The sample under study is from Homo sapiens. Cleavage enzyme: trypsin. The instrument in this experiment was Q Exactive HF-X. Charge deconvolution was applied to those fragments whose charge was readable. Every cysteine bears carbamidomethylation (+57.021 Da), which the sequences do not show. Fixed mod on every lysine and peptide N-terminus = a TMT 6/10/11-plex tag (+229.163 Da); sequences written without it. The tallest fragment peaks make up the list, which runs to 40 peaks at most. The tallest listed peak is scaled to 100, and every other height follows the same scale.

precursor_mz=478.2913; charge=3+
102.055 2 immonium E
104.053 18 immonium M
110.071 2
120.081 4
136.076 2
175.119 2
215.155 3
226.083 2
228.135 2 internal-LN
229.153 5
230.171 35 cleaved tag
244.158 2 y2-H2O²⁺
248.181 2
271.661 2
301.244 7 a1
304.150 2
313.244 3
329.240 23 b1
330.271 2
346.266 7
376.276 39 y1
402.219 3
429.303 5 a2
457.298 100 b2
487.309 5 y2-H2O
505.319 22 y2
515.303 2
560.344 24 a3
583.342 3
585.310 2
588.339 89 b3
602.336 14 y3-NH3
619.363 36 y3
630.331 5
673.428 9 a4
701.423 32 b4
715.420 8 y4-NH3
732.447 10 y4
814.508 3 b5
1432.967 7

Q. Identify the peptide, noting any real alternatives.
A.
1. VQMLLNEK: confident, 99%

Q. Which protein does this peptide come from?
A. Multiple inositol polyphosphate phosphatase 1 (MINPP1, Q9UNW1), residues 434 to 441.

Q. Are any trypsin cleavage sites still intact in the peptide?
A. Missed sites: 0.

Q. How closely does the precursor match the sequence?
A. The theoretical value, m/z 478.2914, yields a relative error of -0.3 ppm.

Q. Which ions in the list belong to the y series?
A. y1, y2, y3 and y4.